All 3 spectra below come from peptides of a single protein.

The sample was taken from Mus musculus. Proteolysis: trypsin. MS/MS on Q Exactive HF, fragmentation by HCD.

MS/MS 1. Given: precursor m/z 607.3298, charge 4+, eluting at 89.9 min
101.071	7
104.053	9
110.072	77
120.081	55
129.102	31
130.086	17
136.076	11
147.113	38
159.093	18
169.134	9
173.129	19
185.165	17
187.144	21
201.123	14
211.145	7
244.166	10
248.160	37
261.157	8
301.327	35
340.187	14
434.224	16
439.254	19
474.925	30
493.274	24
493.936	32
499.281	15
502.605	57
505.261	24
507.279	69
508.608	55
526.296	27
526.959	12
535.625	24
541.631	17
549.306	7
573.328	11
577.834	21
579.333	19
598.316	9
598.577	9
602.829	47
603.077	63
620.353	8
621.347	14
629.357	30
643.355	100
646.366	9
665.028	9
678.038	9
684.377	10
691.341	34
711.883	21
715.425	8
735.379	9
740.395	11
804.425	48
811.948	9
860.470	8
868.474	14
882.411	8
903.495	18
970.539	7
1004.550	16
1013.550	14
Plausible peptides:
1. ERNIRALLSTMHTVLWAGETK	0.99
Fragment matches:
101.071	7	none
104.053	9	imm(M)
110.072	77	imm(H)
120.081	55	none
129.102	31	y1-H2O
130.086	17	y1-NH3
136.076	11	none
147.113	38	y1
159.093	18	imm(W)
169.134	9	none
173.129	19	internal LS-CO
185.165	17	none
187.144	21	none
201.123	14	internal LS
211.145	7	none
244.166	10	none
248.160	37	y2
261.157	8	none
301.327	35	none
340.187	14	none
434.224	16	y4
439.254	19	none
474.925	30	b12^3
493.274	24	none
493.936	32	none
499.281	15	none
502.605	57	none
505.261	24	y5
507.279	69	none
508.608	55	b13^3
526.296	27	none
526.959	12	none
535.625	24	none
541.631	17	b14^3
549.306	7	none
573.328	11	none
577.834	21	b10^2
579.333	19	none
598.316	9	none
598.577	9	none
602.829	47	parent-H2O^4
603.077	63	parent-NH3^4
620.353	8	none
621.347	14	none
629.357	30	none
643.355	100	b11^2
646.366	9	none
665.028	9	b17^3
678.038	9	none
684.377	10	none
691.341	34	y6
711.883	21	b12^2
715.425	8	none
735.379	9	none
740.395	11	none
804.425	48	y7
811.948	9	b14^2
860.470	8	none
868.474	14	none
882.411	8	none
903.495	18	y8
970.539	7	none
1004.550	16	none
1013.550	14	none

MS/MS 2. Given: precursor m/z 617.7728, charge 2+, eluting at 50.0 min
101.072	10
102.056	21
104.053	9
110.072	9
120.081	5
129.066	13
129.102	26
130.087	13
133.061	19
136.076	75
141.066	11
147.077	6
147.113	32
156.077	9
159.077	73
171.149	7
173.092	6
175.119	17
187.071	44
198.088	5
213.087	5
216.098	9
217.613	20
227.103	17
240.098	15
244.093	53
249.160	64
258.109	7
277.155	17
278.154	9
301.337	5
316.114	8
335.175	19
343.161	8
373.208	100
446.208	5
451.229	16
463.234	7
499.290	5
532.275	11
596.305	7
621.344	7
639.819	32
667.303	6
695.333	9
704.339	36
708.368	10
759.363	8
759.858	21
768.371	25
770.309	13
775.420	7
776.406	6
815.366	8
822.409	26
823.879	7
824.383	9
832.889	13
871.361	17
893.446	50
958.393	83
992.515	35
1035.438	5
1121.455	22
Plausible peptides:
1. IYSTCTDFER	0.99
Fragment matches:
101.072	10	none
102.056	21	imm(E)
104.053	9	none
110.072	9	none
120.081	5	imm(F)
129.066	13	none
129.102	26	none
130.087	13	none
133.061	19	none
136.076	75	imm(Y)
141.066	11	none
147.077	6	none
147.113	32	none
156.077	9	none
159.077	73	none
171.149	7	none
173.092	6	none
175.119	17	y1
187.071	44	none
198.088	5	none
213.087	5	none
216.098	9	none
217.613	20	none
227.103	17	none
240.098	15	none
244.093	53	none
249.160	64	a2
258.109	7	none
277.155	17	b2
278.154	9	none
301.337	5	none
316.114	8	none
335.175	19	none
343.161	8	none
373.208	100	none
446.208	5	none
451.229	16	y3
463.234	7	none
499.290	5	none
532.275	11	none
596.305	7	none
621.344	7	none
639.819	32	none
667.303	6	y5
695.333	9	none
704.339	36	none
708.368	10	none
759.363	8	none
759.858	21	none
768.371	25	none
770.309	13	y6
775.420	7	none
776.406	6	none
815.366	8	none
822.409	26	none
823.879	7	none
824.383	9	none
832.889	13	none
871.361	17	y7
893.446	50	none
958.393	83	y8
992.515	35	none
1035.438	5	none
1121.455	22	y9

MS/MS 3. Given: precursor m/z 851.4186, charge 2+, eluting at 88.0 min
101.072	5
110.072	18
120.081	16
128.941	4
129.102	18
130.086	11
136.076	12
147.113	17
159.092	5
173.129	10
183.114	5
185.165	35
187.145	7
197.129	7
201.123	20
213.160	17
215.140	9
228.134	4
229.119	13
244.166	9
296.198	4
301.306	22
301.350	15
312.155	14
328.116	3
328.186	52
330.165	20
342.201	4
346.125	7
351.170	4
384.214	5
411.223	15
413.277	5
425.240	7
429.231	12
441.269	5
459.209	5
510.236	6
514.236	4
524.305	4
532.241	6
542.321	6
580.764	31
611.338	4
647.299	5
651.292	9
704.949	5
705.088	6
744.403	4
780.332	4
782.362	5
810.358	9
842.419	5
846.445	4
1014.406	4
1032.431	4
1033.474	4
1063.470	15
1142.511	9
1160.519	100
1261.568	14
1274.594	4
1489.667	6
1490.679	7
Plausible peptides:
1. VIDLTPPWEHYCTK	0.99
Fragment matches:
101.072	5	none
110.072	18	imm(H)
120.081	16	none
128.941	4	none
129.102	18	y1-H2O
130.086	11	y1-NH3
136.076	12	imm(Y)
147.113	17	y1
159.092	5	imm(W)
173.129	10	none
183.114	5	none
185.165	35	a2
187.145	7	internal LT-CO
197.129	7	internal LT-H2O
201.123	20	internal ID-CO
213.160	17	b2
215.140	9	internal LT
228.134	4	none
229.119	13	internal ID
244.166	9	none
296.198	4	none
301.306	22	none
301.350	15	none
312.155	14	internal DLT-H2O
328.116	3	none
328.186	52	b3
330.165	20	internal DLT
342.201	4	internal IDL
346.125	7	none
351.170	4	y3
384.214	5	none
411.223	15	none
413.277	5	a4
425.240	7	none
429.231	12	none
441.269	5	b4
459.209	5	none
510.236	6	internal PPWE
514.236	4	y4
524.305	4	b5-H2O
532.241	6	y8^2
542.321	6	b5
580.764	31	y9^2
611.338	4	none
647.299	5	internal PPWEH
651.292	9	y5
704.949	5	none
705.088	6	none
744.403	4	none
780.332	4	y6
782.362	5	none
810.358	9	internal PPWEHY
842.419	5	parent-H2O^2
846.445	4	none
1014.406	4	none
1032.431	4	none
1033.474	4	none
1063.470	15	y8
1142.511	9	y9-H2O
1160.519	100	y9
1261.568	14	y10
1274.594	4	none
1489.667	6	y12
1490.679	7	y12 isotope

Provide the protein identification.
Auxilin (Dnajc6, Q80TZ3).

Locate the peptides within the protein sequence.
IYSTCTDFER (289-298), VIDLTPPWEHYCTK (396-409), ERNIRALLSTMHTVLWAGETK (855-875).

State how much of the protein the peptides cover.
45 of 938 residues; coverage 5%.